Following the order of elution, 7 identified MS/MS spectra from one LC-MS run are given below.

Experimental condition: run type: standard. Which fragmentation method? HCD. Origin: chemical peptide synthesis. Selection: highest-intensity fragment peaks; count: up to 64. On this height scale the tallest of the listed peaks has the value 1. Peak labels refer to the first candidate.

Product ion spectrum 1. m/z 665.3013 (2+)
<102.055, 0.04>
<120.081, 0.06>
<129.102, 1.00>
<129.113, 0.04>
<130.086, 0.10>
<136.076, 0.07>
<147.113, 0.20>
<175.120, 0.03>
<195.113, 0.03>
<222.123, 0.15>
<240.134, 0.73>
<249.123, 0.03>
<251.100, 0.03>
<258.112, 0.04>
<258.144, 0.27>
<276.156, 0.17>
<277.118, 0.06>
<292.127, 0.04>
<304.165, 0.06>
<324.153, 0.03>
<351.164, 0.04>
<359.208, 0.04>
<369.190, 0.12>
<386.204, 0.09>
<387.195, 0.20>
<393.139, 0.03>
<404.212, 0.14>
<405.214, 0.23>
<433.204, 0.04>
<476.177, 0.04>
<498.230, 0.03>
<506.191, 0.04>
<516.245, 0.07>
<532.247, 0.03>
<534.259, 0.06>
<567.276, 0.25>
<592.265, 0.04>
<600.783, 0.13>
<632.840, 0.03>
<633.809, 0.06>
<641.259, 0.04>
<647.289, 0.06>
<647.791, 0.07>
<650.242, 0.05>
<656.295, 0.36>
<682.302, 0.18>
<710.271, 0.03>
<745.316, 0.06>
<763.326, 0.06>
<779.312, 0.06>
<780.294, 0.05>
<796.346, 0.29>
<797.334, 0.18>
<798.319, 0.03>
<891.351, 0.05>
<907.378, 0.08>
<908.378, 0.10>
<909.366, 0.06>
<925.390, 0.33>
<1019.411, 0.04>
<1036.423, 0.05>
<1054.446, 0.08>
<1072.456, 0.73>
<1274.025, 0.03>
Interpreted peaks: y1 +K = 147.113 | y2 +E = 276.156 | y3 +Q = 404.212 | y4 +Y = 567.276 | y5 +D = 682.302 | y6 +N = 796.346 | y7 +E = 925.390 | y8 +F = 1072.456 | y9++ +K = 600.783 | b2 +EK = 258.144 | b3 +F = 405.214 | b4 +E = 534.259 | b6 +ND = 763.326 | b8 +YQ = 1054.446 | y1-H2O = 129.102 | y1-NH3 = 130.086 | y3-H2O = 386.204 | y6-NH3 = 779.312 | y7-H2O = 907.378 | y9-NH3++ = 592.265 | b2-H2O = 240.134 | b4-H2O = 516.245 | b6-H2O = 745.316 | b7-H2O = 908.378 | b7-NH3 = 909.366 | a1 = 102.055 | precursor-H2O++ = 656.295 | FE-CO internal = 249.123 | FE internal = 277.118 | YQ internal = 292.127 | NDY internal = 393.139 | FEND internal = 506.191 | Imm-F = 120.081 | Imm-Y = 136.076
Candidate: EKFENDYQEK 99%

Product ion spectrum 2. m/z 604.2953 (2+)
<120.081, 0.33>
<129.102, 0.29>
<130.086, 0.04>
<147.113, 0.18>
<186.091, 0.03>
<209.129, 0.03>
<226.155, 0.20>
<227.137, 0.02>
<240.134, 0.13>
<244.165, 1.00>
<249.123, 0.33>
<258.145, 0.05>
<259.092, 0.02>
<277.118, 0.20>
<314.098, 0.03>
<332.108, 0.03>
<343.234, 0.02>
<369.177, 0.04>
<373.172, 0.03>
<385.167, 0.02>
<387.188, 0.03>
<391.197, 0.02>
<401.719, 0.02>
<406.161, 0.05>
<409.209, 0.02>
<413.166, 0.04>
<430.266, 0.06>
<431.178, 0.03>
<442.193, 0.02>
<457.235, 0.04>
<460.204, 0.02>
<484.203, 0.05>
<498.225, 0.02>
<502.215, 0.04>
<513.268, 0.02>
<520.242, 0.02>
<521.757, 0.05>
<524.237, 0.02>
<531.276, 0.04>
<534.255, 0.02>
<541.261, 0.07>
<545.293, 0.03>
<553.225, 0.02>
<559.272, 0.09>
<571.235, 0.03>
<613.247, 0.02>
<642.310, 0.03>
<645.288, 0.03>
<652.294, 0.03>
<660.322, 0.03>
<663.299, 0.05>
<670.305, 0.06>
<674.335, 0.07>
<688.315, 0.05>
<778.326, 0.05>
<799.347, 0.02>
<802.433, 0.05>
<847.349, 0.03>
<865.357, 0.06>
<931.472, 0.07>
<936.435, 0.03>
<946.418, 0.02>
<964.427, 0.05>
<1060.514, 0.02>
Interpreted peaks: y1 +K = 147.113 | y2 +P = 244.165 | y3 +V = 343.234 | y4 +S = 430.266 | y5 +D = 545.293 | y6 +E = 674.335 | y7 +K = 802.433 | y7++ = 401.719 | y8 +E = 931.472 | y9 +E = 1060.514 | b2 +FE = 277.118 | b3 +E = 406.161 | b4 +K = 534.255 | b5 +E = 663.299 | b6 +D = 778.326 | b7 +S = 865.357 | b8 +V = 964.427 | y1-H2O = 129.102 | y1-NH3 = 130.086 | y2-H2O = 226.155 | y2-NH3 = 227.137 | y8-H2O++ = 457.235 | y9-H2O++ = 521.757 | b5-H2O = 645.288 | b7-H2O = 847.349 | b8-H2O = 946.418 | a2 = 249.123 | a8 = 936.435 | EK-H2O internal = 240.134 | EK internal = 258.145 | EE internal = 259.092 | EDS-H2O internal = 314.098 | EDS internal = 332.108 | EEK-H2O internal = 369.177 | KED internal = 373.172 | EEK internal = 387.188 | EDSV internal = 431.178 | KEDS internal = 460.204 | EKED internal = 502.215 | Imm-F = 120.081
Candidate: FEEKEDSVPK 99%

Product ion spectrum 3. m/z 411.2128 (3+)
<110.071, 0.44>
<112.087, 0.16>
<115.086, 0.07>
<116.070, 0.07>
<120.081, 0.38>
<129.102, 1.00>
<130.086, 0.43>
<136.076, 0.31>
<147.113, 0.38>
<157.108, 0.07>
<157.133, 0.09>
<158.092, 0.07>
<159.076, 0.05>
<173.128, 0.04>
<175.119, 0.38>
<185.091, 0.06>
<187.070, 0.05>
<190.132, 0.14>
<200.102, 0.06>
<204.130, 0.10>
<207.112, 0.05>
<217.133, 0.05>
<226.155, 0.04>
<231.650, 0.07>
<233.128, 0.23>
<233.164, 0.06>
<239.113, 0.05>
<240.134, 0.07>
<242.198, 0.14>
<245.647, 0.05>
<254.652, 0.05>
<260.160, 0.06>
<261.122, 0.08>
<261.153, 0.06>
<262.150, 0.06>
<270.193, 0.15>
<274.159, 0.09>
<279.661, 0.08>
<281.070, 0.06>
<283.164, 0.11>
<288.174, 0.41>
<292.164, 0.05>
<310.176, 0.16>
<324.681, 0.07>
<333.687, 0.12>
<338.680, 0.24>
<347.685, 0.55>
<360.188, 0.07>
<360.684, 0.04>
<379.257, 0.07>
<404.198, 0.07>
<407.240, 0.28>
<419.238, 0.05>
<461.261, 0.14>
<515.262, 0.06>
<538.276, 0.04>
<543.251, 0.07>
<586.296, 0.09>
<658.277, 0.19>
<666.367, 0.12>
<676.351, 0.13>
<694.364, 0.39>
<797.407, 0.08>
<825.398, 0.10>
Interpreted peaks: y1 +K = 147.113 | y2 +Y = 310.176 | b2 +RI = 270.193 | b3++ +H = 204.130 | b4++ +T = 254.652 | b5++ +G = 283.164 | b6 +E = 694.364 | b6++ = 347.685 | b7 +M = 825.398 | y1-H2O = 129.102 | y1-NH3 = 130.086 | y2-H2O = 292.164 | y4-NH3++ = 261.122 | b4-H2O++ = 245.647 | b5-H2O++ = 274.159 | b6-H2O = 676.351 | b6-H2O++ = 338.680 | b7-H2O++ = 404.198 | a2 = 242.198 | a3 = 379.257 | a6 = 666.367 | a7 = 797.407 | TG internal = 159.076 | GE internal = 187.070 | HT internal = 239.113 | Imm-H = 110.071 | Imm-R-NH3 = 112.087 | Imm-Y = 136.076
Candidate: RIHTGEMPYK 99%

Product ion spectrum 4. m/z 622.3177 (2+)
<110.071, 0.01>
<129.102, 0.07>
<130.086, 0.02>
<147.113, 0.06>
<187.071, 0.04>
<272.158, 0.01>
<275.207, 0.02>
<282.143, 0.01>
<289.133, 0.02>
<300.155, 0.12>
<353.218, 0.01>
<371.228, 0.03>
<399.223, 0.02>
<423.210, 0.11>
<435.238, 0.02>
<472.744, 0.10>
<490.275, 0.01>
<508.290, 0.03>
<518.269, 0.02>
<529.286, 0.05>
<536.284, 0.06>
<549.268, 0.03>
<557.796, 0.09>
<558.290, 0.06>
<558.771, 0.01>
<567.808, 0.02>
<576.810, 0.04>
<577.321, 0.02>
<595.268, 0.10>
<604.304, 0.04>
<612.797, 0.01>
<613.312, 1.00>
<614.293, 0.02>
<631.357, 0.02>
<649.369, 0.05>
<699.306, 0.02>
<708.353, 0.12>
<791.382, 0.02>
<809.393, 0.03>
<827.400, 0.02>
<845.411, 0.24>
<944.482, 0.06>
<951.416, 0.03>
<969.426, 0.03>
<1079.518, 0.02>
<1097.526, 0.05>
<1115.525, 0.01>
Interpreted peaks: y1 +K = 147.113 | y2 +K = 275.207 | y3 +C(+57.02) = 435.238 | y4 +C(+57.02) = 595.268 | y5 +L = 708.353 | y6 +H = 845.411 | y6++ = 423.210 | y7 +V = 944.482 | y7++ = 472.744 | y8++ +L = 529.286 | y9++ +G = 557.796 | b2 +EG = 187.071 | b3 +L = 300.155 | b4 +V = 399.223 | b5 +H = 536.284 | b6 +L = 649.369 | b7 +C(+57.02) = 809.393 | b8 +C(+57.02) = 969.426 | b9 +K = 1097.526 | b9++ = 549.268 | y1-H2O = 129.102 | y1-NH3 = 130.086 | b3-H2O = 282.143 | b5-H2O = 518.269 | b6-H2O = 631.357 | b7-H2O = 791.382 | b8-H2O = 951.416 | b9-H2O = 1079.518 | a3 = 272.158 | a4 = 371.228 | a5 = 508.290 | precursor-H2O++ = 613.312 | C(+57.02)K internal = 289.133 | Imm-H = 110.071
Candidate: EGLVHLC(+57.02)C(+57.02)KK 99%

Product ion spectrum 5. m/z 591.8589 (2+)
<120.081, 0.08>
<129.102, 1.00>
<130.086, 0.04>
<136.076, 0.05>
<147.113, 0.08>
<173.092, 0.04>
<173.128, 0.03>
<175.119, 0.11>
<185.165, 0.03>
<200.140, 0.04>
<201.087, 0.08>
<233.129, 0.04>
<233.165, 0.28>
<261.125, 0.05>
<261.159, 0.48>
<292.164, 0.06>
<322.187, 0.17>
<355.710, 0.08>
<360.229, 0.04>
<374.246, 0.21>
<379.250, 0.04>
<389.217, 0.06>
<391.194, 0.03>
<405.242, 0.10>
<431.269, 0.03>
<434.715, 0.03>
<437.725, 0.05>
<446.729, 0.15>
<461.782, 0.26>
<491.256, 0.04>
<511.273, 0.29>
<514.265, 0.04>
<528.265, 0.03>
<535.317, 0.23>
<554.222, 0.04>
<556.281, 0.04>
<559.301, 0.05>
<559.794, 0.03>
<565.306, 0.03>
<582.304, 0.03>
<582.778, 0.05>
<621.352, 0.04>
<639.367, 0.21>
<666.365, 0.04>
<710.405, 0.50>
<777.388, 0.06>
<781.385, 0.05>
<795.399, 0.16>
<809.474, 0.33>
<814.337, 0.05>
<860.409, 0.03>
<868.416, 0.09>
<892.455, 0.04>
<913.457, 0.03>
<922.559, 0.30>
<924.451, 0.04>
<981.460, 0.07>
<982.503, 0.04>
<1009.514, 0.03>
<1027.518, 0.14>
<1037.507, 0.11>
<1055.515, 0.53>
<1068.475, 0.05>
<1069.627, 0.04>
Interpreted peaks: y1 +R = 175.119 | y4 +HQA = 511.273 | y5 +K = 639.367 | y6 +A = 710.405 | y6++ = 355.710 | y7 +V = 809.474 | y7++ = 405.242 | y8 +L = 922.559 | y8++ = 461.782 | y9 +F = 1069.627 | y9++ = 535.317 | b2 +IF = 261.159 | b3 +L = 374.246 | a2 = 233.165 | AK internal = 200.140 | FLV internal = 360.229 | FLVA internal = 431.269 | Imm-F = 120.081
Candidate: IFLVAKHQAR 99%

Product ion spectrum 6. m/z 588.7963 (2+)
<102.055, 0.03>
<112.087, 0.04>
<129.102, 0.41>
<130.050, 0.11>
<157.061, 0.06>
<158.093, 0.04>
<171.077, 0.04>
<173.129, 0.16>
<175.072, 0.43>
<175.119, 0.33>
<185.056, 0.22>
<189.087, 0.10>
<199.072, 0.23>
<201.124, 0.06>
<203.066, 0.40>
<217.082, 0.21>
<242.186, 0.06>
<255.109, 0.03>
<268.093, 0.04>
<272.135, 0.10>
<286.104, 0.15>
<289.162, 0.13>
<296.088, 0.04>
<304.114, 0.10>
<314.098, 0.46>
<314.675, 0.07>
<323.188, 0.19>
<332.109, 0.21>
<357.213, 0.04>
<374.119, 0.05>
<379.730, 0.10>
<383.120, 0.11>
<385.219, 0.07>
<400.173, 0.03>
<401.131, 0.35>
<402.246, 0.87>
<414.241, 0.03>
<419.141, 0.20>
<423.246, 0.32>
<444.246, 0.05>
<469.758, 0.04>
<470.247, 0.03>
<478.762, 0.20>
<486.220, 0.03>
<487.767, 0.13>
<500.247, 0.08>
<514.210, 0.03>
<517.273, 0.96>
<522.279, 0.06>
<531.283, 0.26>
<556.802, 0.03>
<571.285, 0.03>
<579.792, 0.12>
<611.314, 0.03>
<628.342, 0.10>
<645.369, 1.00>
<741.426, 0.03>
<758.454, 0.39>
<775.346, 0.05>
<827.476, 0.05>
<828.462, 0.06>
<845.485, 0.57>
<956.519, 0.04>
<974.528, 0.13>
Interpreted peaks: y1 +R = 175.119 | y2 +N = 289.162 | y3 +L = 402.246 | y4 +D = 517.273 | y5 +K = 645.369 | y5++ = 323.188 | y6 +L = 758.454 | y6++ = 379.730 | y7 +S = 845.485 | y7++ = 423.246 | y8 +E = 974.528 | y8++ = 487.767 | y9++ +S = 531.283 | b2 +DS = 203.066 | b3 +E = 332.109 | b4 +S = 419.141 | b7 +LKD = 775.346 | y1-NH3 = 158.093 | y2-NH3 = 272.135 | y3-NH3 = 385.219 | y4-NH3 = 500.247 | y5-NH3 = 628.342 | y5-NH3++ = 314.675 | y6-NH3 = 741.426 | y7-H2O = 827.476 | y7-NH3 = 828.462 | y7-H2O++ = 414.241 | y8-H2O = 956.519 | y8-H2O++ = 478.762 | y9-H2O++ = 522.279 | b2-H2O = 185.056 | b3-H2O = 314.098 | b4-H2O = 401.131 | b5-H2O = 514.210 | a2 = 175.072 | a3 = 304.114 | precursor-H2O++ = 579.792 | SL-CO internal = 173.129 | SE-CO internal = 189.087 | SE-H2O internal = 199.072 | SL internal = 201.124 | SE internal = 217.082 | LK internal = 242.186 | LKD internal = 357.213 | SLKD internal = 444.246 | Imm-E = 102.055 | Imm-R-NH3 = 112.087
Candidate: DSESLKDLNR 99%

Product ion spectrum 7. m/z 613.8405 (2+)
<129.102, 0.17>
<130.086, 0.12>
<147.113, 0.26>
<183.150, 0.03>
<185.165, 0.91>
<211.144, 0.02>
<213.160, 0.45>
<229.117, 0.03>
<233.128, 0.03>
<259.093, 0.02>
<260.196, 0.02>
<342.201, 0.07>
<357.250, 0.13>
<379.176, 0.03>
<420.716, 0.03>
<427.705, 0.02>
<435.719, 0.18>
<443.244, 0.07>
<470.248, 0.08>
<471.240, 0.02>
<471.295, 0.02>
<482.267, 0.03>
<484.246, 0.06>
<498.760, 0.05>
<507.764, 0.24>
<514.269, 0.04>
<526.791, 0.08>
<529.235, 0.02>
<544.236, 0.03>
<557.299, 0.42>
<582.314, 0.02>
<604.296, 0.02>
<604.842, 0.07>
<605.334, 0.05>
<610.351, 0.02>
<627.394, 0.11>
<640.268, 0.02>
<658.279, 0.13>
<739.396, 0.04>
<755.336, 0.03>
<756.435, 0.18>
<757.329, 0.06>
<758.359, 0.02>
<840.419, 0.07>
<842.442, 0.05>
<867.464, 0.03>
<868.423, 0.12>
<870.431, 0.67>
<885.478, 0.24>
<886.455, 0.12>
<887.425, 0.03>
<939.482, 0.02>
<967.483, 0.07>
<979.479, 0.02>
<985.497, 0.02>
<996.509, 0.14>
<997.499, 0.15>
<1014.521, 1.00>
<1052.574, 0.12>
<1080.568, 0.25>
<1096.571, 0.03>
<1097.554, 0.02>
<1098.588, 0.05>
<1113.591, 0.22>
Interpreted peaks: y1 +K = 147.113 | y2 +L = 260.196 | y3 +P = 357.250 | y4 +N = 471.295 | y5 +R = 627.394 | y6 +E = 756.435 | y7 +E = 885.478 | y7++ = 443.244 | y8 +E = 1014.521 | y8++ = 507.764 | y9 +V = 1113.591 | y9++ = 557.299 | b2 +IV = 213.160 | b3 +E = 342.201 | b4 +E = 471.240 | b7 +ERN = 870.431 | b7++ = 435.719 | b8 +P = 967.483 | b8++ = 484.246 | b9 +L = 1080.568 | y1-H2O = 129.102 | y1-NH3 = 130.086 | y7-H2O = 867.464 | y8-H2O = 996.509 | y8-NH3 = 997.499 | y8-H2O++ = 498.760 | y9-NH3 = 1096.571 | a2 = 185.165 | a7 = 842.442 | a9 = 1052.574 | PL-CO internal = 183.150 | PL internal = 211.144 | VE internal = 229.117 | EE internal = 259.093 | EERN internal = 529.235 | EEER internal = 544.236
Candidate: IVEEERNPLK 99%